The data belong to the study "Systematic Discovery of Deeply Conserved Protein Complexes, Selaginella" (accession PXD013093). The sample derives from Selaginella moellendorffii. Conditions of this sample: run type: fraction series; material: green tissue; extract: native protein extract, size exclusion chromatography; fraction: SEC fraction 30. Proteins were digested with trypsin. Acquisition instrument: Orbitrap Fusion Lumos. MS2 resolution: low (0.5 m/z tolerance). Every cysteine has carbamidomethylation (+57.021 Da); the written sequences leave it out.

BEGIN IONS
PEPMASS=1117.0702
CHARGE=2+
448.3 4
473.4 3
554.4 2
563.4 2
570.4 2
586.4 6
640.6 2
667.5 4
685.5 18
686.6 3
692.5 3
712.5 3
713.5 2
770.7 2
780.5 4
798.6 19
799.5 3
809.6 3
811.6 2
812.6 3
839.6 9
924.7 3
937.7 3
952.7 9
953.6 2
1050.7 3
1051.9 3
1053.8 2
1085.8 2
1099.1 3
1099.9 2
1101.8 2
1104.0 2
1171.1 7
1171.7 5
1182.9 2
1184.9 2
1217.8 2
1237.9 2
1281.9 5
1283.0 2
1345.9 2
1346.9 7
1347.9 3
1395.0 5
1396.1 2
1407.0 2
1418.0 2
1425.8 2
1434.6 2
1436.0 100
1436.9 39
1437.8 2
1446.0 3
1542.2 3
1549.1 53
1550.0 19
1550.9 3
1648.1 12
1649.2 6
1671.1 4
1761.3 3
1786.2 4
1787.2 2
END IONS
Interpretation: DEDLLVLPTDAVLFEDPGFK [secure, 99%]
PTMs: none
Formula: C103H157N21O34
Calculated monoisotopic mass: 2232.1202 Da
Share of listed intensity explained: 79%
Bonds covered: 12 of 19
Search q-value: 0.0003
Measured neutral mass: 2232.126 Da
Order not shown by the fragments: D1-D3, P8-T9, D10-A11, P17-K20
Peak identities: 473.4 b4 | 586.4 b5 | 667.5 b6-H2O | 685.5 b6 | 686.6 b6 iso1 | 692.5 y6 | 770.7 a7 | 798.6 b7 | 799.5 b7 iso1 | 839.6 y7 | 937.7 y17^2 | 952.7 y8 | 953.6 y8 iso1 | 1182.9 b11 | 1237.9 y11 | 1281.9 b12 | 1283.0 b12 iso1 | 1395.0 b13 | 1396.1 b13 iso1 | 1418.0 y13-H2O | 1436.0 y13 | 1436.9 y13 iso1 | 1542.2 b14 | 1549.1 y14 | 1550.0 y14 iso1 | 1648.1 y15 | 1649.2 y15 iso1 | 1671.1 b15 | 1761.3 y16 | 1786.2 b16 | 1787.2 b16 iso1